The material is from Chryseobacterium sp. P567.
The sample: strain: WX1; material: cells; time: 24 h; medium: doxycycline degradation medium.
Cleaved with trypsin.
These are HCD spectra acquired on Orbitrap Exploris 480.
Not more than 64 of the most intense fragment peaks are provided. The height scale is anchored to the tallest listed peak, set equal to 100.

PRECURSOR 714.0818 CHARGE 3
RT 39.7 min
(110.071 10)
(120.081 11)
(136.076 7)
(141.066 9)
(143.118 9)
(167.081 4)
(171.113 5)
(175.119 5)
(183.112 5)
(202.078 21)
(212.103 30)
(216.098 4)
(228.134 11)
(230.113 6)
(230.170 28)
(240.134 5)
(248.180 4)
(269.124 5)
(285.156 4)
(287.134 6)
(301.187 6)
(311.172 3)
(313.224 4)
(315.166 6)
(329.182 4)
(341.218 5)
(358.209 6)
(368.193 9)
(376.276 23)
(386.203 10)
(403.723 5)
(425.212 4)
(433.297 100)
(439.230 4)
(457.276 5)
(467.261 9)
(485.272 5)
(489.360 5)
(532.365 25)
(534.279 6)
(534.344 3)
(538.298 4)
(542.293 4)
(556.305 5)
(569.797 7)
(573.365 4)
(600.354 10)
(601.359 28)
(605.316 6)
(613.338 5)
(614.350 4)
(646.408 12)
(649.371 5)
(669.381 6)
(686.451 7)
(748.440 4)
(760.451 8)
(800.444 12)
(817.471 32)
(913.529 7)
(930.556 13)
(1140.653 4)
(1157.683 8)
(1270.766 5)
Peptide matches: {"GTAVGVASGAVLGGILGNNVGK(tmt)": "tentative", "GTAVGVASGAVIGGILGNNVGK(tmt)": "tentative"}
The sequence fits with Ile and with Leu.
Annotation (best match): 141.066 -> b2-H2O; 143.118 -> AV-CO internal; 171.113 -> AV internal; 212.103 -> b3-H2O; 216.098 -> ASG internal; 228.134 -> AVG internal; 230.113 -> b3; 230.170 -> cleaved tag; 285.156 -> LGN internal; 287.134 -> ASGA internal; 301.187 -> a4; 311.172 -> b4-H2O; 315.166 -> GVAS internal; 329.182 -> b4; 341.218 -> GAVL internal; 358.209 -> a5; 368.193 -> b5-H2O; 376.276 -> y1; 386.203 -> b5; 433.297 -> y2; 457.276 -> a6; 467.261 -> b6-H2O; 485.272 -> b6; 532.365 -> y3; 538.298 -> b7-H2O; 556.305 -> b7; 646.408 -> y4; 760.451 -> y5; 800.444 -> y6-NH3; 817.471 -> y6; 913.529 -> y7-NH3; 930.556 -> y7; 1140.653 -> y10-NH3; 1157.683 -> y10; 1270.766 -> y11